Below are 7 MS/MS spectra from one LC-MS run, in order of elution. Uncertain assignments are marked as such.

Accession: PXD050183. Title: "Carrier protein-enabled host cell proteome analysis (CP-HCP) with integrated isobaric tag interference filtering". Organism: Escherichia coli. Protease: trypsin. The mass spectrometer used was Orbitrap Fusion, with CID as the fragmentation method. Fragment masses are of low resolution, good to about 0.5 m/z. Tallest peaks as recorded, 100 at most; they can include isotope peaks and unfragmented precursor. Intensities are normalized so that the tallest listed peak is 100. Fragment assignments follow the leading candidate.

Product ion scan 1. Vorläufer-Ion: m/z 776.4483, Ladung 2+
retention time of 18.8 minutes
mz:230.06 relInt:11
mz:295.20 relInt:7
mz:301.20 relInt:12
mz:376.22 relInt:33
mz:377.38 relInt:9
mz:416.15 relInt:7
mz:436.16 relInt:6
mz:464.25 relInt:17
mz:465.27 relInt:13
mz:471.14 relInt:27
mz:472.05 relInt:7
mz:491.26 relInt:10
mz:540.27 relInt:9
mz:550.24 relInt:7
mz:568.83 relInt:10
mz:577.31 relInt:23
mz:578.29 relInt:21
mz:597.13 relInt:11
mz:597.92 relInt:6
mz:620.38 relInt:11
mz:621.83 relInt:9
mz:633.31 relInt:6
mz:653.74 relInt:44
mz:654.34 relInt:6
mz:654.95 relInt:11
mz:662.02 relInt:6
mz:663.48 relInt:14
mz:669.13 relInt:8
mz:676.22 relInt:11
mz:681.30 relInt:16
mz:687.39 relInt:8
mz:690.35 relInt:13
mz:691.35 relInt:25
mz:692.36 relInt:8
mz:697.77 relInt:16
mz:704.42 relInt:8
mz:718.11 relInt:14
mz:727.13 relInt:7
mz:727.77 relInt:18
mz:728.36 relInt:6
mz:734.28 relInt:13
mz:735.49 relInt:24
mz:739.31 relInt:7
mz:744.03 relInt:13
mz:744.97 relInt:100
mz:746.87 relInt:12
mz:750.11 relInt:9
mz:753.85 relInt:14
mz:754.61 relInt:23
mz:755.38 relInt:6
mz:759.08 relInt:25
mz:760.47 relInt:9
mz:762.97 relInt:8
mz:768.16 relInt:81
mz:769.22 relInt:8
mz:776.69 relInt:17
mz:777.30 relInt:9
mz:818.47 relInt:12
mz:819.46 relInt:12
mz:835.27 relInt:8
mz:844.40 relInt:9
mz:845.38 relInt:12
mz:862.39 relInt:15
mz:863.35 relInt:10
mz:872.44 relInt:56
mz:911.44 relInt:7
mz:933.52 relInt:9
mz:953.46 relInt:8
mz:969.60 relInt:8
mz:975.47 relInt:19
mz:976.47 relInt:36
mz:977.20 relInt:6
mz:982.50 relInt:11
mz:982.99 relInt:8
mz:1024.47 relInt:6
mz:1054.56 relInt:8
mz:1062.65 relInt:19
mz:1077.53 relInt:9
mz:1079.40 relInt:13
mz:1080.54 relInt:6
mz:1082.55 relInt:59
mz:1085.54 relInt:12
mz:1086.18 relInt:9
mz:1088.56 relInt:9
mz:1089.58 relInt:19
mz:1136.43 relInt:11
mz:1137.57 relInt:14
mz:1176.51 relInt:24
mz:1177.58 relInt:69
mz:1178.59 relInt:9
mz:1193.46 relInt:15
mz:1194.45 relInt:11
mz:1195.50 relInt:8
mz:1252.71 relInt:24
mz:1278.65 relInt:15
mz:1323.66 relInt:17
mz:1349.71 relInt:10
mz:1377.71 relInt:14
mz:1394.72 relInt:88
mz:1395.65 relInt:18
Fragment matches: b(1)+ = 301.20, y(1)+ = 376.22, y(1)+ isotope = 377.38, a(2)+ = 436.16, b(2)+ = 464.25, y(2)+ = 491.26, b(3)+ = 577.31, y(3)+ = 620.38, b(4)+ = 690.35, y(4)+ = 734.28, b(5)+ = 818.47, y(5)-H2O+ = 844.40, y(5)-NH3+ = 845.38, y(5)+ = 862.39, y(5)+ isotope = 863.35, y(6)+ = 975.47, y(7)+ = 1088.56, b(8)+ = 1176.51
Call: (tmt)-AYILQNEDK(tmt)
Estimated confidence: strong
Could also be: none in contention
Monoisotopic mass: 1550.8710 Da | Bond coverage: 8 of 8 | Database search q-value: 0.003 | Source protein: Aerobic glycerol-3-phosphate dehydrogenase (glpD, P13035) | Residues whose order the peaks leave open: none

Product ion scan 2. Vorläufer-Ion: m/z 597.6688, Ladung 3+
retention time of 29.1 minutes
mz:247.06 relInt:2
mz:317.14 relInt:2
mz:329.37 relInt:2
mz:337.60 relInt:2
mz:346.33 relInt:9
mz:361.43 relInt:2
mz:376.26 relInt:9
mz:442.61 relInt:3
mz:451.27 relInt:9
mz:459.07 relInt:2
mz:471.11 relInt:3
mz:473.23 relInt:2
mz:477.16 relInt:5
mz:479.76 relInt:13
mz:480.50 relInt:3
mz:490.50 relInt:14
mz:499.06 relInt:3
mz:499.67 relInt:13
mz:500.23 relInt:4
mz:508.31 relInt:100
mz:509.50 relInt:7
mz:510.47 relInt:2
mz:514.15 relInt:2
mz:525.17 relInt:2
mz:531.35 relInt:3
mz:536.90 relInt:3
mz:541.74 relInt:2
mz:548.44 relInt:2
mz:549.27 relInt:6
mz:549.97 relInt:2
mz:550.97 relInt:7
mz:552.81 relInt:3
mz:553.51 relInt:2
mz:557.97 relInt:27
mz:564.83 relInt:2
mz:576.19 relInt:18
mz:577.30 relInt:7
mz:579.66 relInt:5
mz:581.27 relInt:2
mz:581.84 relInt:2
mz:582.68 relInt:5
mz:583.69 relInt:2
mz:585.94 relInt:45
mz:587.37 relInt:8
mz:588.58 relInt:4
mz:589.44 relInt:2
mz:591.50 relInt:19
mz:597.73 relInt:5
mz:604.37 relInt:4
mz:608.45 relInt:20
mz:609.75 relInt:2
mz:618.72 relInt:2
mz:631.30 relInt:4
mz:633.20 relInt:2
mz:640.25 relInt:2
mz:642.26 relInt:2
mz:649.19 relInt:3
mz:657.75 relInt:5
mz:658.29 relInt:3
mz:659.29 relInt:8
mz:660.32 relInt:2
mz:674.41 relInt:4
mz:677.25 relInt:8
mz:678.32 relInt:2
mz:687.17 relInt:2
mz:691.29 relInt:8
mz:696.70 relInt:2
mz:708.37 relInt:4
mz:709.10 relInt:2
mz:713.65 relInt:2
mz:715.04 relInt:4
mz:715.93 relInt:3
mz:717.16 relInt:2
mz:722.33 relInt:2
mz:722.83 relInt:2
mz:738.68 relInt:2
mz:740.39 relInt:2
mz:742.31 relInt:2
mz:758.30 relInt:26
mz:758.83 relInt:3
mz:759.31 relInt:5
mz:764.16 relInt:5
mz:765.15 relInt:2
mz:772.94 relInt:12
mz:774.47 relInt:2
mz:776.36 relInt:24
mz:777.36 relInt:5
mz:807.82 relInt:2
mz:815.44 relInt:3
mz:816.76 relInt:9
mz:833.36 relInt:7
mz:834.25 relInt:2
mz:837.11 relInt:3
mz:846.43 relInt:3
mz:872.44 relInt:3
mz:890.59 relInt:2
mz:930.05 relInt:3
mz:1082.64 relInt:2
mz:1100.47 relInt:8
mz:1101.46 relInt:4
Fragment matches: y(4)++ = 346.33, y(1)+ = 376.26, y(6)++ = 451.27, y(2)-NH3+ = 473.23, b(4)+ = 477.16, y(7)++ = 479.76, y(8)-NH3++ or y(8)-H2O++ = 499.67, y(8)++ = 508.31, y(9)++ = 557.97, b(5)+ = 576.19, b(5)+ isotope = 577.30, p-H2O+++ = 591.50, y(3)+ = 604.37, y(10)++ = 608.45, y(11)++ = 657.75, b(6)-H2O+ = 659.29, b(6)-H2O+ isotope = 660.32, b(6)+ = 677.25, b(6)+ isotope = 678.32, y(4)+ = 691.29, b(7)-H2O+ = 758.30, y(13)++ = 772.94, b(7)+ = 776.36, b(7)+ isotope = 777.36, b(8)+ = 833.36, b(8)+ isotope = 834.25, y(14)++ = 846.43, b(11)+ = 1100.47, b(11)+ isotope = 1101.46
Call: VFTEVTVGGPLSNNK(tmt)
Estimated confidence: very strong
Could also be: none in contention
Monoisotopic mass: 1789.9777 Da | Bond coverage: 11 of 14 | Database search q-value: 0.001 | Source protein: Pyruvate kinase II (pykA, P21599) | Residues whose order the peaks leave open: T3-E4, P10-L11

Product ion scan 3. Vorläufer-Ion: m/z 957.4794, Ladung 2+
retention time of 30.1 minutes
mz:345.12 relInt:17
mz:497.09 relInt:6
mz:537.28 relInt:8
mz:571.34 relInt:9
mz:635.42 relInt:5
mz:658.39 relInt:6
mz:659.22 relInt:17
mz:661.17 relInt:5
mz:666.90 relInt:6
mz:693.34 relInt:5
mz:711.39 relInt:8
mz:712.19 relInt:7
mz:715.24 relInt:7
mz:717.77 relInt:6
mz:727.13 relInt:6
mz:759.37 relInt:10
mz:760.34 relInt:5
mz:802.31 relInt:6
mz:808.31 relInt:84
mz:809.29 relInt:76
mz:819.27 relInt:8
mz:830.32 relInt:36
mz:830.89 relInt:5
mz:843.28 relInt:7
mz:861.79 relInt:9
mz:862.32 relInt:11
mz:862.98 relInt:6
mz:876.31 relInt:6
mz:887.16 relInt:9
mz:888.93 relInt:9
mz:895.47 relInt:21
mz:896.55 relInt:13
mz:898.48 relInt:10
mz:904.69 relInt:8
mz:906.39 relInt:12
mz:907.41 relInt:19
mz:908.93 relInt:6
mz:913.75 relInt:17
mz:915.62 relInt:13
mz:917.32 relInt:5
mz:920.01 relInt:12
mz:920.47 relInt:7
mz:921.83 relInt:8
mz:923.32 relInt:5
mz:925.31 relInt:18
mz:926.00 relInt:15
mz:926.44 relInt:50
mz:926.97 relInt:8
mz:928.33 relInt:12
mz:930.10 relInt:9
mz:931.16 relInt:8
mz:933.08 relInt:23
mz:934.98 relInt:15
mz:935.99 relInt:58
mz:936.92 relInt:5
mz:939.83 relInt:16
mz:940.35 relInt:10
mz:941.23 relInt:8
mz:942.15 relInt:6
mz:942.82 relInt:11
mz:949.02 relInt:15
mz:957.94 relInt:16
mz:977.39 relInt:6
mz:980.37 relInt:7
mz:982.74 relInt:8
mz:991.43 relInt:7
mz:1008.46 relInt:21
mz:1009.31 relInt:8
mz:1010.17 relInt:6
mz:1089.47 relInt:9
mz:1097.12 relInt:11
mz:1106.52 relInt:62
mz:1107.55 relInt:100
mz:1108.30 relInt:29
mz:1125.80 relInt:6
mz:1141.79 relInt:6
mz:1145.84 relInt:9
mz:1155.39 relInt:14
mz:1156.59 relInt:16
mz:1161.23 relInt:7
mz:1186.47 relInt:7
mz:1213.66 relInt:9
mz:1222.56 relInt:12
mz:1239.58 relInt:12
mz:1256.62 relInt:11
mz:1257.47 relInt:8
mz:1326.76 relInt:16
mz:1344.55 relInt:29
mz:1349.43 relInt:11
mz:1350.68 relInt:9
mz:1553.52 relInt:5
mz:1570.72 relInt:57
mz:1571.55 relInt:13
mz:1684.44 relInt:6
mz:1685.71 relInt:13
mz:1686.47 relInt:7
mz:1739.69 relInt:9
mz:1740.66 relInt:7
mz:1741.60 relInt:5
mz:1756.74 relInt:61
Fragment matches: y(3)+ = 345.12, y(5)+ = 571.34, y(6)+ = 658.39, b(4)+ = 693.34, y(7)+ = 759.37, y(7)+ isotope = 760.34, b(5)+ = 808.31, b(6)+ = 895.47, b(6)+ isotope = 896.55, y(8)+ = 906.39, a(7)+ = 980.37, b(7)-NH3+ = 991.43, b(7)+ = 1008.46, b(7)+ isotope = 1009.31, y(10)-NH3+ = 1089.47, y(10)+ = 1106.52, b(8)+ = 1155.39, b(9)-NH3+ = 1239.58, b(9)+ = 1256.62, b(9)+ isotope = 1257.47, y(14)+ = 1570.72, y(14)+ isotope = 1571.55, b(14)+ = 1739.69, b(14)+ isotope = 1740.66
Call: (tmt)-NGYQ(deam)DSLFTSPEVAR
Estimated confidence: weak
Could also be: (tmt)-N(deam)GYQDSLFTSPEVAR (very weak)

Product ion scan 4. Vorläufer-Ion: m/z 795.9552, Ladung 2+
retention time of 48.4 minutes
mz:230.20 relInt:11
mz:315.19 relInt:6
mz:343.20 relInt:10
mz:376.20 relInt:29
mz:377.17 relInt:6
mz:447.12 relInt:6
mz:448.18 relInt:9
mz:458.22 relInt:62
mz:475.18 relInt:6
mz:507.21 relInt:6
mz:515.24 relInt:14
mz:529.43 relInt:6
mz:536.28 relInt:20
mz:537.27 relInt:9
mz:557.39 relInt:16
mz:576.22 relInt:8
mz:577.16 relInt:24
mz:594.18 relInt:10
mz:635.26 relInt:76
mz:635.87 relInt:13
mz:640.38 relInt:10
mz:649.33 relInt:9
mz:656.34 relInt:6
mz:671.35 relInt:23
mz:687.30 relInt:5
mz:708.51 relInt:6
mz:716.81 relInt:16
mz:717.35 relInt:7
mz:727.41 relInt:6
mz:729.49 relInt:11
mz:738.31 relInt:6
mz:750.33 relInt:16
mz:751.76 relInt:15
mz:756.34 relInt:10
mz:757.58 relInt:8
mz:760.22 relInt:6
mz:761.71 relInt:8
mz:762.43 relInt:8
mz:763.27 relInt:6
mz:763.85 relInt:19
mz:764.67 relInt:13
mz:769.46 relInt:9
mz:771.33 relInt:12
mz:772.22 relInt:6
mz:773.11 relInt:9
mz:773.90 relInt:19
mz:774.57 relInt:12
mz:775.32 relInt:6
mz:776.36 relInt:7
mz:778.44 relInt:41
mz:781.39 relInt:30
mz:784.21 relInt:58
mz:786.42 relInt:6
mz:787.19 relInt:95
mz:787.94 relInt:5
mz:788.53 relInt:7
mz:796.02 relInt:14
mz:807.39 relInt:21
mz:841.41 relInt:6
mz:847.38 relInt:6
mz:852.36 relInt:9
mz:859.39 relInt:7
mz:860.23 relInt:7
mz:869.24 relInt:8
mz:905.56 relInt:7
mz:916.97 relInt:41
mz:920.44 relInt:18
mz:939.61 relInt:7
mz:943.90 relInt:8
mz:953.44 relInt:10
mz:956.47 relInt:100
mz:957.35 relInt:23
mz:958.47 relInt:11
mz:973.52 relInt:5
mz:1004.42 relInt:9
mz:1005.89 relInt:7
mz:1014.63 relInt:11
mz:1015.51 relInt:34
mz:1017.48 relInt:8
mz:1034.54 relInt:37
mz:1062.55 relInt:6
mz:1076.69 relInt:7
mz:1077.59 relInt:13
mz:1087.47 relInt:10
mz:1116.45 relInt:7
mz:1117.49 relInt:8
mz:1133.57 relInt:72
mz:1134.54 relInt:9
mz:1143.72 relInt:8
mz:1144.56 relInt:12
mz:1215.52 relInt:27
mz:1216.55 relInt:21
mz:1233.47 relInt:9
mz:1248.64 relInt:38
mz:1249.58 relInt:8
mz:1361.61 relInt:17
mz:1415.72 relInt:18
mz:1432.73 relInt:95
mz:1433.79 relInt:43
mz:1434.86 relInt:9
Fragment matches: a(1)+ = 315.19, b(1)+ = 343.20, y(1)+ = 376.20, y(1)+ isotope = 377.17, b(2)+ = 458.22, a(3)+ = 529.43, b(3)+ = 557.39, y(3)+ = 635.26, b(4)+ = 671.35, y(4)+ = 750.33, p-H2O++ = 787.19, y(5)+ = 807.39, b(6)+ = 841.41, y(6)+ = 920.44, b(7)+ = 956.47, b(7)+ isotope = 957.35, y(7)-NH3+ = 1017.48, y(7)+ = 1034.54, b(8)+ = 1087.47, y(8)-NH3+ = 1116.45, y(8)+ = 1133.57, y(8)+ isotope = 1134.54, b(9)+ = 1215.52, b(9)+ isotope = 1216.55, y(9)+ = 1248.64, y(9)+ isotope = 1249.58
Call: (tmt)-IDVNLGDMQK(tmt)
Estimated confidence: very strong
Could also be: none in contention
Monoisotopic mass: 1589.8853 Da | Bond coverage: 9 of 9 | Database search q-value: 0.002 | Source protein: Universal stress protein A (uspA, P0AED2) | Residues whose order the peaks leave open: none

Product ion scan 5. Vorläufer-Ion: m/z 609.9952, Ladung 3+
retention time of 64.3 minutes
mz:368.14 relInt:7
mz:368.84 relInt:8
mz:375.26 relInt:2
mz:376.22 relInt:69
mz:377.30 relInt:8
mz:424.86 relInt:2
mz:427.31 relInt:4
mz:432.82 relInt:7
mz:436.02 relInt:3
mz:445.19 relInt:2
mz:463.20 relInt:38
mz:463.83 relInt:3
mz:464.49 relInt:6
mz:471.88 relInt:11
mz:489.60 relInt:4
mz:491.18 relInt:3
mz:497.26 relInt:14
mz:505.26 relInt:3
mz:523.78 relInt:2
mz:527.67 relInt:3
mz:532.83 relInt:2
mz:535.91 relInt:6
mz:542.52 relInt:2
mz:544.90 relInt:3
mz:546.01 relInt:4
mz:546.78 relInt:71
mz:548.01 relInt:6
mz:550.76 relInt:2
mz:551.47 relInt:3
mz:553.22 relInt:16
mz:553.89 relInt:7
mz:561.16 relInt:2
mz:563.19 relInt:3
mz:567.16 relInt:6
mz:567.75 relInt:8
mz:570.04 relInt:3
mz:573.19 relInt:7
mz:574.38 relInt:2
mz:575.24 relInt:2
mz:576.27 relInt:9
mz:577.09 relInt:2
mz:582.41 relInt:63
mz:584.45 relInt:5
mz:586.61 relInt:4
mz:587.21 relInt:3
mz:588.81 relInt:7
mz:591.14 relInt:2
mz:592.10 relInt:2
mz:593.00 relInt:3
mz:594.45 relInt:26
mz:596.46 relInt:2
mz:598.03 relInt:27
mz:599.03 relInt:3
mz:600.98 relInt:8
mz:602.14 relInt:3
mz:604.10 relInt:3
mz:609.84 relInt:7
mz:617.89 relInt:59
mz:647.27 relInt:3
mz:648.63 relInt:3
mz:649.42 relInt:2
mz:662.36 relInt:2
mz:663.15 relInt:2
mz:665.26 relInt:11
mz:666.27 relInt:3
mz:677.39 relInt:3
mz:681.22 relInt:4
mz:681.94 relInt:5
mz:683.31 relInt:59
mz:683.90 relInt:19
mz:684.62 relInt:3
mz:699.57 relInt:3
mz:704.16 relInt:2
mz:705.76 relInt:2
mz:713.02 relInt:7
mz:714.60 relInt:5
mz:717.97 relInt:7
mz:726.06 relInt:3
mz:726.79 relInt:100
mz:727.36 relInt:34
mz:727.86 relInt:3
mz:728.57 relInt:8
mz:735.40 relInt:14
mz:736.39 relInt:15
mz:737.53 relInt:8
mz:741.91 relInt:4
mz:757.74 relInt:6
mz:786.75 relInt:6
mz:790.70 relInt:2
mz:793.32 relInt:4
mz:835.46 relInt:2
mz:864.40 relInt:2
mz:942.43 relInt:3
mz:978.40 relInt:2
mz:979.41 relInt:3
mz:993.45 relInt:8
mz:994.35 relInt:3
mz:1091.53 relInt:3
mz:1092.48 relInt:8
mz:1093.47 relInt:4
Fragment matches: y(5)++ = 368.84, y(1)+ = 376.22, y(1)+ isotope = 377.30, y(2)+ = 463.20, b(7)++ = 497.26, b(8)++ = 546.78, b(3)+ = 575.24, y(3)-H2O+ = 576.27, y(3)-H2O+ isotope = 577.09, b(9)++ = 582.41, y(3)+ = 594.45, b(10)++ = 617.89, y(4)+ = 665.26, y(4)+ isotope = 666.27, b(11)++ = 683.31, b(12)++ = 726.79, y(12)++ = 735.40, y(5)+ = 736.39, y(5)+ isotope = 737.53, b(5)+ = 793.32, y(6)+ = 835.46, b(6)+ = 864.40, b(7)+ = 993.45, b(7)+ isotope = 994.35, b(8)+ = 1092.48, b(8)+ isotope = 1093.47
Call: (tmt)-ETDFAAEVAAMSK(tmt)
Estimated confidence: very strong
Could also be: none in contention
Monoisotopic mass: 1826.9490 Da | Bond coverage: 10 of 12 | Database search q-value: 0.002 | Source protein: Elongation factor Ts (tsf, P0A6P3) | Residues whose order the peaks leave open: T2-D3, F4-A5

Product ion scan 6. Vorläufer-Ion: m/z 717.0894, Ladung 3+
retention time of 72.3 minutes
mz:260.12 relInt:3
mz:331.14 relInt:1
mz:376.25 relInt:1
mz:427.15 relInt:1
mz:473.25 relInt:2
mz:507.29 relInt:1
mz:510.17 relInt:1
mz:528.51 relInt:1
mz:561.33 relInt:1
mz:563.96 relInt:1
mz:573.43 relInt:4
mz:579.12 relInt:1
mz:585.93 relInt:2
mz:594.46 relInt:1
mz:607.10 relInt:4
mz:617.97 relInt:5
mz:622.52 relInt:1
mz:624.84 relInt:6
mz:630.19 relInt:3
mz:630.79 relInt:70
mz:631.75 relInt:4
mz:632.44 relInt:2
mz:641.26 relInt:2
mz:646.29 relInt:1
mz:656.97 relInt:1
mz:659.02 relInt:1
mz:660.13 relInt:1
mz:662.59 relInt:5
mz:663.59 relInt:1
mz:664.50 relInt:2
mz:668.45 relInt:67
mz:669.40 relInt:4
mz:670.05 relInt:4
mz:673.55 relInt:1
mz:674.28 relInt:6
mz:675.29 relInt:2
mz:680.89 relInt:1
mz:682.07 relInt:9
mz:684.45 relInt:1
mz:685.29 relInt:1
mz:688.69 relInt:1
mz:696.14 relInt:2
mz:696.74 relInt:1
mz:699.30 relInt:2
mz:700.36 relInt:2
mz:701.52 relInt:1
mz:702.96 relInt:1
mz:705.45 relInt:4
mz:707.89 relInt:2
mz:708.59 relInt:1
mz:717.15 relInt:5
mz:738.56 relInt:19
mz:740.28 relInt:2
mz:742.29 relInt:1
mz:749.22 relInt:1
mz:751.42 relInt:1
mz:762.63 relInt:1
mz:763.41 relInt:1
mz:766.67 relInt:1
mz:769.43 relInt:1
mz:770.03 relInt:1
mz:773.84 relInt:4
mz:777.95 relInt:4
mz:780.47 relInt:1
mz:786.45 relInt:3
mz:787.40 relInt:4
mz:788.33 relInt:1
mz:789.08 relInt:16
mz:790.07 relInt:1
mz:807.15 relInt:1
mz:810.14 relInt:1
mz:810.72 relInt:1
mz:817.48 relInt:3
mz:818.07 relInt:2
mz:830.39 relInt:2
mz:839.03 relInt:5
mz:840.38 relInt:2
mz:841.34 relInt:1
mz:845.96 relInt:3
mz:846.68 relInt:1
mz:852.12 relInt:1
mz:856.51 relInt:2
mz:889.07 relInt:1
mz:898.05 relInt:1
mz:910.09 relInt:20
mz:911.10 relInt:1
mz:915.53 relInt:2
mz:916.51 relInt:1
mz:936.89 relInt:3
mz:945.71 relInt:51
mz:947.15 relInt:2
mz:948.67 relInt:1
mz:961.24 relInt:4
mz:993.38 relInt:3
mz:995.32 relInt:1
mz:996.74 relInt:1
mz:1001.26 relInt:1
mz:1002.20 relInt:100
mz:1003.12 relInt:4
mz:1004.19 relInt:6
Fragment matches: y(2)+ = 260.12, y(6)+ = 573.43, b(7)++ = 617.97, y(7)+ = 674.28, y(7)+ isotope = 675.29, b(9)++ = 682.07, b(10)++ = 738.56, y(8)+ = 787.40, y(8)+ isotope = 788.33, b(11)++ = 789.08, b(12)++ = 817.48, b(13)++ = 845.96, b(14)++ = 910.09, y(10)+ = 915.53, y(10)+ isotope = 916.51, b(15)++ = 945.71, b(16)++ = 1002.20
Call: (tmt)-K(tmt)GYINSLGALTGGQALQ
Estimated confidence: very strong
Could also be: none in contention
Monoisotopic mass: 2148.2308 Da | Bond coverage: 9 of 16 | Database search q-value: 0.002 | Source protein: Isocitrate lyase (aceA, P0A9G6) | Residues whose order the peaks leave open: K1-L7, G8-A9

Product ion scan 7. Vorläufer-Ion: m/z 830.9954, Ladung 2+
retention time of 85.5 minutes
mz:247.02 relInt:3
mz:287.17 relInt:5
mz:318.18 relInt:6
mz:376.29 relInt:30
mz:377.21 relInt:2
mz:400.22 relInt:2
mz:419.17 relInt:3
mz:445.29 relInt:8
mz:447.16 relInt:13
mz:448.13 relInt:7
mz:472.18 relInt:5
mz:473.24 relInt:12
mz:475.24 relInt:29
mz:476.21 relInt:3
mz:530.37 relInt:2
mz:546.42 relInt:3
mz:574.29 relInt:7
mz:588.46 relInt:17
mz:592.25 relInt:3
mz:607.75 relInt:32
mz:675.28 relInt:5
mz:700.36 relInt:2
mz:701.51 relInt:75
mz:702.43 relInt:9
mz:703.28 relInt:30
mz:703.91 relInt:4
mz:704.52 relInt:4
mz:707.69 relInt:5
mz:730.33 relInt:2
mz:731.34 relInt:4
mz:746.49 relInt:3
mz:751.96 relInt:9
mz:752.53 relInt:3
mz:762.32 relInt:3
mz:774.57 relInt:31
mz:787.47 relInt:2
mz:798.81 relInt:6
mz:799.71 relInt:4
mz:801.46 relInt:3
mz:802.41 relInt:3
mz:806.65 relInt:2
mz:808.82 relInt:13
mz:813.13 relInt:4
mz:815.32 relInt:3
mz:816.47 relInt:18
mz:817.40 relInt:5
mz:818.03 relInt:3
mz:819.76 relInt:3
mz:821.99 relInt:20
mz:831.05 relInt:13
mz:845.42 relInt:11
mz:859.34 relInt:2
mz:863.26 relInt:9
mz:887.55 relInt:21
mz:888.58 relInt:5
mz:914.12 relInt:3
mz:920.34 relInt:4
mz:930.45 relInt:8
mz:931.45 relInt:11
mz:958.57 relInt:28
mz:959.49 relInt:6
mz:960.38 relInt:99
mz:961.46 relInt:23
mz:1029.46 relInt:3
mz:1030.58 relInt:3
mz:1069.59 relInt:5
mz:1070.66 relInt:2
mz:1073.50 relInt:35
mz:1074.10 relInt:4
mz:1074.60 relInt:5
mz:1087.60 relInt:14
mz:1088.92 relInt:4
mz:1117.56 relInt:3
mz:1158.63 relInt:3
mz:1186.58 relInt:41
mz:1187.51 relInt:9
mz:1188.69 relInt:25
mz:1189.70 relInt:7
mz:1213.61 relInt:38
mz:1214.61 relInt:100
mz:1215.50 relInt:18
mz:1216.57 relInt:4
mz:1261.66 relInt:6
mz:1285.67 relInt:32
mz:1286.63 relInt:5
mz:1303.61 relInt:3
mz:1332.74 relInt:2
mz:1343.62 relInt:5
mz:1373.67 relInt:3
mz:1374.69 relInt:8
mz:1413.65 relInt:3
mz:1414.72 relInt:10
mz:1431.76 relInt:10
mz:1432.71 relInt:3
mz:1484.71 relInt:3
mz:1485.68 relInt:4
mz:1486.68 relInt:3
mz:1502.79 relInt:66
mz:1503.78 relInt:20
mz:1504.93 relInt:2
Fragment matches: b(1)+ = 287.17, y(1)+ = 376.29, y(1)+ isotope = 377.21, a(2)+ = 445.29, b(2)+ = 473.24, y(2)+ = 475.24, y(2)+ isotope = 476.21, a(3)+ = 546.42, b(3)+ = 574.29, y(3)+ = 588.46, a(4)+ = 675.28, y(4)+ = 701.51, y(4)+ isotope = 702.43, b(4)+ = 703.28, y(5)+ = 816.47, p-H2O++ = 821.99, b(6)+ = 845.42, y(6)+ = 887.55, y(6)+ isotope = 888.58, y(7)+ = 958.57, y(7)+ isotope = 959.49, b(7)+ = 960.38, b(7)+ isotope = 961.46, y(8)-H2O+ = 1069.59, b(8)+ = 1073.50, y(8)+ = 1087.60, a(9)+ = 1158.63, b(9)+ = 1186.58, b(9)+ isotope = 1187.51, y(9)+ = 1188.69, y(9)+ isotope = 1189.70, b(10)+ = 1285.67, b(10)+ isotope = 1286.63, y(10)+ = 1374.69
Call: (tmt)-GWTEAADLIVK(tmt)
Estimated confidence: very strong
Could also be: none in contention
Monoisotopic mass: 1659.9602 Da | Bond coverage: 10 of 10 | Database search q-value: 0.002 | Source protein: Isocitrate dehydrogenase [NADP] (icd, P08200) | Residues whose order the peaks leave open: none